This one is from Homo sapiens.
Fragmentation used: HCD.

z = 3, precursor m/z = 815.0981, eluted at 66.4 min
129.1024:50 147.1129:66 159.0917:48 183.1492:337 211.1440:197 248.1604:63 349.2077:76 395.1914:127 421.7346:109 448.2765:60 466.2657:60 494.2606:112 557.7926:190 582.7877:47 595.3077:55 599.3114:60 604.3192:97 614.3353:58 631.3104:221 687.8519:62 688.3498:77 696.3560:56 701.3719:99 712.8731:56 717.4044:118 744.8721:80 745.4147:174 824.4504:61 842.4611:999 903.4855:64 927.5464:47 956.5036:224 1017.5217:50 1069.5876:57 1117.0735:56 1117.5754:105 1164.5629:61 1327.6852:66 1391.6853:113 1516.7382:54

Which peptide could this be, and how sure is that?
LPPIQQHIWNM(+15.99)LNPPAEVTTK
Estimated probability: 0.99

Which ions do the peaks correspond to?
129.1024 y_1-H2O, 147.1129 y_1, 159.0917 immonium W, 183.1492 a_2, 211.1440 b_2, 248.1604 y_2, 349.2077 y_3, 395.1914 int(PPAE), 421.7346 y_8(2+), 448.2765 y_4, 494.2606 int(PPAEV), 595.3077 int(PPAEVT), 604.3192 int(PIQQH), 614.3353 b_10(2+), 687.8519 b_11(2+), 688.3498 b_11(2+) isotope, 701.3719 int(PPIQQH), 717.4044 int(PIQQHI), 745.4147 y_7, 824.4504 y_8-H2O, 842.4611 y_8, 927.5464 b_8, 956.5036 y_9, 1069.5876 y_10, 1117.0735 y_19(2+), 1117.5754 y_19(2+) isotope, 1516.7382 y_13

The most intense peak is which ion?
The identity of the m/z 842.4611 peak is y_8: the last 8 residues (PPAEVTTK), charge 1+.

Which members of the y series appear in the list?
y1, y2, y3, y4, y7, y8, y9, y10, y13 and y19.

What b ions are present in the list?
b2, b8, b10 and b11.

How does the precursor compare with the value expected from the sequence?
The calculated m/z equals 815.0983; accordingly, the error equals -0.2 ppm.